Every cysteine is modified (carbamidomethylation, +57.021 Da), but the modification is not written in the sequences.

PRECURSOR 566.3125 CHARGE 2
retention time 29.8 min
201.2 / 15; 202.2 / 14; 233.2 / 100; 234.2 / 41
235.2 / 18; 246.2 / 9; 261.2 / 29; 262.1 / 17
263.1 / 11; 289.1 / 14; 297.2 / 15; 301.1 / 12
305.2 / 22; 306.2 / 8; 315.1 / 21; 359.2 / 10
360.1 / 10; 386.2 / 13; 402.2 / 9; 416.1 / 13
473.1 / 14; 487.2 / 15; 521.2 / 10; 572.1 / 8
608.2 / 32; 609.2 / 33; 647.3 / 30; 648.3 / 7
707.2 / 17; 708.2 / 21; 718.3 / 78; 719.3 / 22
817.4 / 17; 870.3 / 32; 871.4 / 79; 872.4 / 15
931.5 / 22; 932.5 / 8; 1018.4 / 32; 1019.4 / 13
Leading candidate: ISNVACGALVK
Reliability: very high
Mods: only the fixed ones | Calculated mass: 1130.6118 Da | Explained intensity: 36% | Backbone bonds with an ion: 8 of 10 | Source protein: Bifunctional homocysteine S-methyltransferase/5,10-methylenetetrahydrofolate reductase (yitJ, O06745) | Species: Bacillus subtilis
Explained peaks: y7 = 718.3; y10 = 1018.4; y6 = 647.3; y7 isotope = 719.3; y9 = 931.5; b3 = 315.1; y8 = 817.4; b3-H2O = 297.2; b2 = 201.2; y5 = 487.2; a4 = 386.2; y10 isotope = 1019.4; y3 = 359.2; y2 = 246.2; y9 isotope = 932.5; y6 isotope = 648.3

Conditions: The sample material stems from Bacillus subtilis subsp. subtilis NCIB 3610 = ATCC 6051 = DSM 10. Experimental condition: strain: NCIB 3610; material: pellicle biofilm cells; time: 32 h. The proteins had been digested by trypsin. For these spectra the fragmentation method was HCD. Fragment masses are of low resolution, good to about 0.5 m/z.